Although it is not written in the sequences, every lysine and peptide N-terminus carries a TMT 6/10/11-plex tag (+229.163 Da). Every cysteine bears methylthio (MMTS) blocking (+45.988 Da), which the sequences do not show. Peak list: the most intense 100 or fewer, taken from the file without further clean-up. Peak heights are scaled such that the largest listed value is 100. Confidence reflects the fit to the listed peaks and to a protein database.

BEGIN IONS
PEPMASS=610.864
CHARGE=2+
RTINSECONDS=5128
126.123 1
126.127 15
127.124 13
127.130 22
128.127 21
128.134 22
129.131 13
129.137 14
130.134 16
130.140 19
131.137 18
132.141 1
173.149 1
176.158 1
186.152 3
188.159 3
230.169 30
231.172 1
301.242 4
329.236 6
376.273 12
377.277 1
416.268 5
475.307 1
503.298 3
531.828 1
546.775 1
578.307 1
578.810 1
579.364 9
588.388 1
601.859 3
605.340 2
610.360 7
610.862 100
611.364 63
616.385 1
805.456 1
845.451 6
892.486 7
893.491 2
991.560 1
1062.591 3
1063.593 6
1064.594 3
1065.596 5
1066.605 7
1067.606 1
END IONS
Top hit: VSSINDK (prob. 0.99)
Modified residues: only the fixed ones
Calculated monoisotopic mass: 1219.7178 Da
Order not shown by the fragments: N5-D6
Peak identities:
376.27: y1
605.34: y3
805.46: y5
892.49: y6
329.24: b1
416.27: b2
503.30: b3
616.39: b4
845.45: b6
301.24: a1
475.31: a3
588.39: a4
601.86: parent-18^2
610.86: parent^2
230.17: whole tag
126.12: reporter
126.13: reporter
127.12: reporter
127.13: reporter
128.13: reporter
128.13: reporter
129.13: reporter
129.14: reporter
130.13: reporter
130.14: reporter
131.14: reporter
132.14: reporter 13C
231.17: whole tag 13C
377.28: y1 13C
611.36: parent^2 13C
893.49: y6 13C

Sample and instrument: Organisms in this study: Mus musculus and Rattus norvegicus. Digestion enzyme: trypsin. The peptides were measured on Q Exactive HF.